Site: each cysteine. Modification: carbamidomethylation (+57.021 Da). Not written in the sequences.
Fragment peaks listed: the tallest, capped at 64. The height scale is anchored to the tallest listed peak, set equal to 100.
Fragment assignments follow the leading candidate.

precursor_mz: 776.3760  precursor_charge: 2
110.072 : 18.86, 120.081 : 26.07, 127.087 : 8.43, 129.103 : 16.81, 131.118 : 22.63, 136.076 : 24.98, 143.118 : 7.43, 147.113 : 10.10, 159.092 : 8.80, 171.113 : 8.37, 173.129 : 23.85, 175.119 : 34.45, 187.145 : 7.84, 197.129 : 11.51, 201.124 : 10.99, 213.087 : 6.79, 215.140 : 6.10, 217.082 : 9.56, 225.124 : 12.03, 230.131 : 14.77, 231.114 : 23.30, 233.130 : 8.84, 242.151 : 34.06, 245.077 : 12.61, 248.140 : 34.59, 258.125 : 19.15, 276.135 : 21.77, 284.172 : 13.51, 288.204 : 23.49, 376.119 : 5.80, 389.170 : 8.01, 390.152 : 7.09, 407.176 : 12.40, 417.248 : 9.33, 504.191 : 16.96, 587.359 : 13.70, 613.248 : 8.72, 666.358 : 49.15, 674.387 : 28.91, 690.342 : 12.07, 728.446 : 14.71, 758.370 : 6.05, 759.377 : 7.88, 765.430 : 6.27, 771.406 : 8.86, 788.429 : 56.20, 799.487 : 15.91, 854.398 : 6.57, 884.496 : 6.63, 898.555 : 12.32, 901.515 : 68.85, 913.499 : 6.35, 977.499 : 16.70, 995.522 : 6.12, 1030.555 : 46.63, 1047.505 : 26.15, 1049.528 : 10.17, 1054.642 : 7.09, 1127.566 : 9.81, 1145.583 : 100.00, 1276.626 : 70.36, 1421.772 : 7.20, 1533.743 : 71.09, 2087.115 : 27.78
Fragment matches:
y1 +R: 175.119
y2 +L: 288.204
y3 +E: 417.248
y5 +GL: 587.359
y6 +S: 674.387
y7 +N: 788.429
y8 +L: 901.515
y9 +E: 1030.555
y10 +N[+0.9840]: 1145.583
y11 +M: 1276.626
b2 +QF: 276.135
b3 +M: 407.176
y7-NH3: 771.406
y10-H2O: 1127.566
b2-H2O: 258.125
b3-H2O: 389.170
b3-NH3: 390.152
b4-H2O: 504.191
a2: 248.140
internal-GL-CO: 143.118
internal-GL: 171.113
internal-N[+0.9840]E-CO: 217.082
internal-N[+0.9840]E: 245.077
internal-MN[+0.9840]E: 376.119
imm. F: 120.081
Leading candidate: QFMN[+0.9840]ELNSGLELR, probability 99%
Modifications: deamidation on N4
Monoisotopic mass: 1550.7399 Da
Precursor error: -1.6 ppm
Protein match: Cytidine deaminase (cdd, A0A7H8UF76)
Residues: 134-146
Protein's organism: Enterobacter cloacae
Neutral mass: 1550.737 Da

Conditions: organism=Enterobacter cloacae. Sample conditions: strain: ATCC 23355; material: cell lysate; extract: streptavidin enrichment of click-labelled proteins. The protein sample was treated with trypsin for digestion. Tandem mass spectra were obtained on Q Exactive Plus. Where isotope peaks gave a fragment's charge, it was converted to its singly charged m/z.